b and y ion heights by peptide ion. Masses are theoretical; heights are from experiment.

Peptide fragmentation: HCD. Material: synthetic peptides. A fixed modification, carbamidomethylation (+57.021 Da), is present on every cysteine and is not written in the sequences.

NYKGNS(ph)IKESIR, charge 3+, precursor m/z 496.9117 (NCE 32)
136.0744 Th / 100 <Imm-Y>
175.1190 Th / 16 <y1+>
278.1135 Th / 7 <b2+>
288.2030 Th / 3 <y2+>
316.6899 Th / 14 <y5++>
373.2320 Th / 7 <y6++>
375.2350 Th / 25 <y3+>
463.2299 Th / 2 <b4+>
504.2776 Th / 65 <y4+>
542.2634 Th / 20 <y9++>
577.2729 Th / 4 <b5+>
606.3109 Th / 33 <y10++>
632.3726 Th / 44 <y5+>
687.8425 Th / 10 <y11++>
745.4567 Th / 11 <y6+>

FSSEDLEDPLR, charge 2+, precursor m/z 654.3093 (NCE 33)
175.1190 Th / 17 <y1+>
235.1077 Th / 22 <b2+>
288.2030 Th / 1 <y2+>
385.2558 Th / 100 <y3+>
451.1823 Th / 2 <b4+>
500.2827 Th / 24 <y4+>
566.2093 Th / 3 <b5+>
629.3253 Th / 30 <y5+>
679.2933 Th / 1 <b6+>
742.4094 Th / 32 <y6+>
857.4363 Th / 43 <y7+>
986.4789 Th / 18 <y8+>
1073.5110 Th / 45 <y9+>
1160.5430 Th / 25 <y10+>

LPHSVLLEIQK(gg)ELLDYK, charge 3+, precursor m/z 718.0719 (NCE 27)
147.1128 Th / 33 <y1+>
211.1441 Th / 19 <b2+>
310.1761 Th / 100 <y2+>
348.2030 Th / 13 <b3+>
425.2031 Th / 34 <y3+>
445.2607 Th / 14 <b8++>
511.7795 Th / 19 <y7++>
534.3035 Th / 10 <b5+>
538.2871 Th / 23 <y4+>
575.8088 Th / 14 <y8++>
632.3508 Th / 36 <y9++>
647.3875 Th / 25 <b6+>
651.3712 Th / 19 <y5+>
686.9010 Th / 15 <b11++>
753.4141 Th / 28 <y11++>
760.4716 Th / 21 <b7+>
780.4138 Th / 40 <y6+>
864.5063 Th / 12 <b14++>
889.5142 Th / 72 <b8+>
922.0198 Th / 18 <b15++>
971.5358 Th / 31 <y15++>
1002.5983 Th / 22 <b9+>
1022.5517 Th / 49 <y7+>
1150.6102 Th / 23 <y8+>

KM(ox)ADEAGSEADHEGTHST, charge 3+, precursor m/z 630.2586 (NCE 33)
120.0655 Th / 20 <y1+>
207.0975 Th / 95 <y2+>
276.1376 Th / 39 <b2+>
331.6443 Th / 9 <b6++>
344.1565 Th / 36 <y3+>
347.1747 Th / 9 <b3+>
360.1551 Th / 5 <b7++>
384.6672 Th / 77 <y7++>
403.6711 Th / 5 <b8++>
442.1807 Th / 23 <y8++>
445.2041 Th / 9 <y4+>
462.2017 Th / 23 <b4+>
468.1924 Th / 9 <b9++>
477.6992 Th / 41 <y9++>
502.2256 Th / 41 <y5+>
503.7109 Th / 5 <b10++>
542.2205 Th / 14 <y10++>
561.2244 Th / 5 <b11++>
585.7365 Th / 11 <y11++>
591.2443 Th / 91 <b5+>
614.2473 Th / 52 <y12++>
629.7538 Th / 39 <b12++>
631.2682 Th / 50 <y6+>
649.7658 Th / 39 <y13++>
662.2814 Th / 34 <b6+>
694.2751 Th / 36 <b13++>
714.2871 Th / 30 <y14++>
719.3029 Th / 32 <b7+>
722.7859 Th / 23 <b14++>
768.3271 Th / 39 <y7+>
771.8006 Th / 25 <y15++>
773.3098 Th / 100 <b15++>
806.3349 Th / 18 <b8+>
807.3192 Th / 77 <y16++>
841.8392 Th / 36 <b16++>
880.8369 Th / 43 <y17++>
883.3541 Th / 25 <y8+>
935.3775 Th / 14 <b9+>
954.3912 Th / 23 <y9+>
1006.4146 Th / 5 <b10+>
1083.4337 Th / 9 <y10+>
1121.4415 Th / 20 <b11+>
1170.4658 Th / 7 <y11+>
1227.4873 Th / 16 <y12+>
1298.5244 Th / 5 <y13+>

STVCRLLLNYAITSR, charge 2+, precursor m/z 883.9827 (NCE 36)
175.1190 Th / 100 <y1+>
189.0870 Th / 41 <b2+>
262.1510 Th / 22 <y2+>
288.1554 Th / 4 <b3+>
363.1987 Th / 39 <y3+>
448.1860 Th / 11 <b4+>
472.2733 Th / 6 <b8++>
476.2827 Th / 18 <y4+>
529.2948 Th / 14 <b9++>
547.3198 Th / 29 <y5+>
604.2872 Th / 47 <b5+>
610.8264 Th / 15 <b10++>
660.3933 Th / 6 <y11++>
710.3832 Th / 29 <y6+>
717.3712 Th / 6 <b6+>
740.4086 Th / 13 <y12++>
789.9429 Th / 4 <y13++>
824.4261 Th / 65 <y7+>
830.4553 Th / 35 <b7+>
840.4667 Th / 3 <y14++>
937.5101 Th / 90 <y8+>
943.5394 Th / 32 <b8+>
1050.5942 Th / 78 <y9+>
1057.5823 Th / 55 <b9+>
1163.6783 Th / 83 <y10+>
1220.6456 Th / 13 <b10+>
1291.6827 Th / 46 <b11+>
1404.7667 Th / 19 <b12+>

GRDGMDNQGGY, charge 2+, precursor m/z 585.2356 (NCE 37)
182.0812 Th / 100 <y1+>
214.1299 Th / 6 <b2+>
239.1026 Th / 40 <y2+>
296.1241 Th / 6 <y3+>
316.6265 Th / 1 <b6++>
329.1568 Th / 8 <b3+>
373.6479 Th / 10 <b7++>
386.1783 Th / 5 <b4+>
437.6772 Th / 3 <b8++>
466.1880 Th / 4 <b9++>
517.2188 Th / 21 <b5+>
632.2457 Th / 73 <b6+>
746.2886 Th / 36 <b7+>
874.3472 Th / 17 <b8+>
931.3687 Th / 16 <b9+>
988.3901 Th / 15 <b10+>

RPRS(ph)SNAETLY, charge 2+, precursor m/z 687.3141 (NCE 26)
182.0812 Th / 5 <y1+>
254.1611 Th / 34 <b2+>
295.1652 Th / 10 <y2+>
389.6714 Th / 2 <b6++>
396.2129 Th / 6 <y3+>
410.2623 Th / 3 <b3+>
425.1900 Th / 6 <b7++>
489.7113 Th / 43 <b8++>
525.2555 Th / 3 <y4+>
540.2351 Th / 74 <b9++>
596.7772 Th / 100 <b10++>
778.3356 Th / 6 <b6+>
797.3676 Th / 2 <y7+>
849.3727 Th / 8 <b7+>
964.3659 Th / 2 <y8+>
978.4153 Th / 17 <b8+>
1079.4630 Th / 3 <b9+>
1120.4670 Th / 23 <y9+>
1192.5470 Th / 2 <b10+>
1217.5198 Th / 2 <y10+>